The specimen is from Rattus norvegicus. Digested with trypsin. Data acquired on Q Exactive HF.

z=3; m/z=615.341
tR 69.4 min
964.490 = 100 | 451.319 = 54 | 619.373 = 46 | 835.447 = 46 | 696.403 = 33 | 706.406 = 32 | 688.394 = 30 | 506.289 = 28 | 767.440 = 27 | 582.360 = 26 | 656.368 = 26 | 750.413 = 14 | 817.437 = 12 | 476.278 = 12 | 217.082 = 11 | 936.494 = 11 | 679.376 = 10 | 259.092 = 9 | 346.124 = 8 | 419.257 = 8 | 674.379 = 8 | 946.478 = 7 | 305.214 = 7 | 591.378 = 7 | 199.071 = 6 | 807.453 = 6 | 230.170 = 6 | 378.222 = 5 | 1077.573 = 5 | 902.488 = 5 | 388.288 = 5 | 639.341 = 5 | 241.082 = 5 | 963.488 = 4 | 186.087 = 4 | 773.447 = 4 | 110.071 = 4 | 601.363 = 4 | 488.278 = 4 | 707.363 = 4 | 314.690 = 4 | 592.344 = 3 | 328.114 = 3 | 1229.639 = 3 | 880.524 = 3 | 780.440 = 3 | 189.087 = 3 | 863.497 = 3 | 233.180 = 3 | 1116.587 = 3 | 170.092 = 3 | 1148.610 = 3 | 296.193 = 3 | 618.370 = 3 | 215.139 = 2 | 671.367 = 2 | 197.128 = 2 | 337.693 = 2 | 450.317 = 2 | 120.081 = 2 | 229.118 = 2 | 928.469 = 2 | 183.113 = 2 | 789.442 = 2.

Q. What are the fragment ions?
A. 451.319 y1 | 582.360 y2 | 696.403 y3 | 767.440 y4 | 880.524 y5 | 419.257 b1 | 506.289 b2 | 619.373 b3 | 706.406 b4 | 835.447 b5 | 964.490 b6 | 1077.573 b7 | 1148.610 b8 | 679.376 y3-NH3 | 750.413 y4-NH3 | 863.497 y5-NH3 | 488.278 b2-H2O | 601.363 b3-H2O | 688.394 b4-H2O | 817.437 b5-H2O | 946.478 b6-H2O | 591.378 a3 | 807.453 a5 | 936.494 a6 | 186.087 AN internal | 189.087 SE-CO internal | 199.071 SE-H2O internal | 217.082 SE internal | 241.082 EE-H2O internal | 259.092 EE internal | 328.114 SEE-H2O internal | 346.124 SEE internal | 305.214 whole tag

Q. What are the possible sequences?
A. (+304.21)-NSLSEEIANMK(+304.21) [0.99]

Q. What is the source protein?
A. Liprin-alpha-3 (Ppfia3, Q91Z79), residues 460 to 470; the same sequence is also encoded elsewhere (other genes: 1).

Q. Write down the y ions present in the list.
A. y1, y2, y3, y4 and y5.

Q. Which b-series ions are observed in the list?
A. b1, b2, b3, b4, b5, b6, b7 and b8.

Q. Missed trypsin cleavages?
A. No, none.